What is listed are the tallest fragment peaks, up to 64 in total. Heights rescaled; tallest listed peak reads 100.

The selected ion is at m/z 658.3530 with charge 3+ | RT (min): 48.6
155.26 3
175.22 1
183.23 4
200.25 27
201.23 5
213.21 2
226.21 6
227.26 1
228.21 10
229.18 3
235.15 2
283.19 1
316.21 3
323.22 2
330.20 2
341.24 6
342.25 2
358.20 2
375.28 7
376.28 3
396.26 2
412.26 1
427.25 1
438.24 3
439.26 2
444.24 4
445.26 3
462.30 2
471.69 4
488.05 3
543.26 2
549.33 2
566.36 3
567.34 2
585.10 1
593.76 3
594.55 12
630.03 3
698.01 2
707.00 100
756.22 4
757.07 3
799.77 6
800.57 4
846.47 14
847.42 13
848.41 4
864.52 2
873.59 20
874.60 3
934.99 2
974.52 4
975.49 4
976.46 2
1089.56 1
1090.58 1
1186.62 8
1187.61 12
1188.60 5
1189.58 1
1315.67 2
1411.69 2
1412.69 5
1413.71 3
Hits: no peptide assigned
Neutral mass: 1972.037 Da

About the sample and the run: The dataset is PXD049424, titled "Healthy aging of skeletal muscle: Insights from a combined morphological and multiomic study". Source species: Homo sapiens. The sample: material: skeletal muscle biopsy; clinical group: healthy (no neuromuscular disorder); extract: whole tissue protein lysate, tryptic digest. Protease used: trypsin. Note that the data were acquired on Orbitrap Fusion Lumos with HCD fragmentation. The fragment scans are low resolution (about ±0.5 m/z).